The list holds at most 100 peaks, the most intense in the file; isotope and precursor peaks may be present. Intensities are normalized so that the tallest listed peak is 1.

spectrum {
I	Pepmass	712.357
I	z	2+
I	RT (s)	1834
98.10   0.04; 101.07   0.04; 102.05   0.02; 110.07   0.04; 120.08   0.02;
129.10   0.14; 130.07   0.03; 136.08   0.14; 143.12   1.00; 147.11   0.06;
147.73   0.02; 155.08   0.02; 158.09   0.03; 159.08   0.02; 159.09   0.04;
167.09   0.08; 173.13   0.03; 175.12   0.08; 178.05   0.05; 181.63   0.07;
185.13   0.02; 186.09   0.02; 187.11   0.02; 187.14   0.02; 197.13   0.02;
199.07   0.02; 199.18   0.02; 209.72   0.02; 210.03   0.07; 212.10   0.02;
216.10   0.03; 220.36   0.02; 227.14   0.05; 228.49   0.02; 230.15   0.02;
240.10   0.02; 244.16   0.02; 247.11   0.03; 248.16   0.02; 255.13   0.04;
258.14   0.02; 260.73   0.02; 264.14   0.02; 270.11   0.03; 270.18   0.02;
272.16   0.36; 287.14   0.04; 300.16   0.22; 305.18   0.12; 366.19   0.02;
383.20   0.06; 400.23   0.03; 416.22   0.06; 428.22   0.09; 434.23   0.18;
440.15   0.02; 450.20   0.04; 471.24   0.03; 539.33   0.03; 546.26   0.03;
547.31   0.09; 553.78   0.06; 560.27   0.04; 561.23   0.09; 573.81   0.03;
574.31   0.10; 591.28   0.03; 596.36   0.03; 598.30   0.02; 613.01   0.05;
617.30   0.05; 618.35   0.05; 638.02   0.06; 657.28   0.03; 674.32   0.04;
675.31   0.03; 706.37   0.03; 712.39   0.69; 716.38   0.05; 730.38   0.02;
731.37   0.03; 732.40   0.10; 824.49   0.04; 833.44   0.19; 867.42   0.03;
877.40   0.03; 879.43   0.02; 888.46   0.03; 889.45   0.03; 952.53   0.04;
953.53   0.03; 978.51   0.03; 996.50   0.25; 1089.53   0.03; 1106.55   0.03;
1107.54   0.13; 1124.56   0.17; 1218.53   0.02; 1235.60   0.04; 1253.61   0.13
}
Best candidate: (cam)-LEQYTNAIEGTK
Match probability: 70%
Precursor neutral mass: 1422.699 Da
Peak identities:
101.07 immonium Q
102.05 immonium E
129.10 y(1)-H2O
136.08 immonium Y
143.12 a(1)
147.11 y(1)
158.09 int(NA-CO)
159.08 int(GT)
185.13 int(AI)
186.09 int(NA)
216.10 int(TN)
230.15 y(2)-H2O
248.16 y(2)
272.16 a(2)
287.14 int(TNA)
300.16 b(2)
305.18 y(3)
416.22 y(4)-H2O
428.22 b(3)
434.23 y(4)
547.31 y(5)
553.78 y(10)-H2O++
591.28 b(4)
618.35 y(6)
674.32 b(5)-H2O
675.31 b(5)-NH3
732.40 y(7)
833.44 y(8)
877.40 b(7)
996.50 y(9)
1106.55 y(10)-H2O
1107.54 y(10)-NH3
1124.56 y(10)
1235.60 y(11)-H2O
1253.61 y(11)

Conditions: The sample analysed here came from Mus musculus. The sample: material: keratinocytes; genotype: Cre-inducible TurboID-MAP3K1 transgenic. The protease used was trypsin. The spectra come from Orbitrap Eclipse, and fragmentation was by HCD.